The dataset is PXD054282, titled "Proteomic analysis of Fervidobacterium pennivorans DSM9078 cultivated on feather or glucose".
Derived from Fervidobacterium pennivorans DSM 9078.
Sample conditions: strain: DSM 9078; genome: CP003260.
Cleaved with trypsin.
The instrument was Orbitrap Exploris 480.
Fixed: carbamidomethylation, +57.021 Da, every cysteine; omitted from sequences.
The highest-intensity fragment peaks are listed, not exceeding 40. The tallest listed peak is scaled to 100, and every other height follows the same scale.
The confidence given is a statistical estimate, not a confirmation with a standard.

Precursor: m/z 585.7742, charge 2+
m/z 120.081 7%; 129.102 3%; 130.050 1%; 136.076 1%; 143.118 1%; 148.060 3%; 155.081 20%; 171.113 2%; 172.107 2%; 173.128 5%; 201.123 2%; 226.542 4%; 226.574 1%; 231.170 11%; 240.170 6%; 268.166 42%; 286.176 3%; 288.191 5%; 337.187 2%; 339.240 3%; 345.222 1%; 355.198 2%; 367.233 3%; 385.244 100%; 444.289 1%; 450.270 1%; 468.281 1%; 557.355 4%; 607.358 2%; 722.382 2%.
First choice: EDGFDYVIGR 90%
Mods: none
Chemical formula: C52H75N13O18
Theoretical neutral mass: 1169.5353 Da
Bond coverage: 4 of 9
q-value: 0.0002
Protein: NAD(FAD)-dependent dehydrogenase (Ferpe_0559, H9UB01)
Location: 346-355
Protein's organism: Fervidobacterium pennivorans
Measured neutral mass: 1169.534 Da
Marked peaks:
345.222 → y3+
444.289 → y4+
607.358 → y5+
722.382 → y6+
120.081 → imm. F
136.076 → imm. Y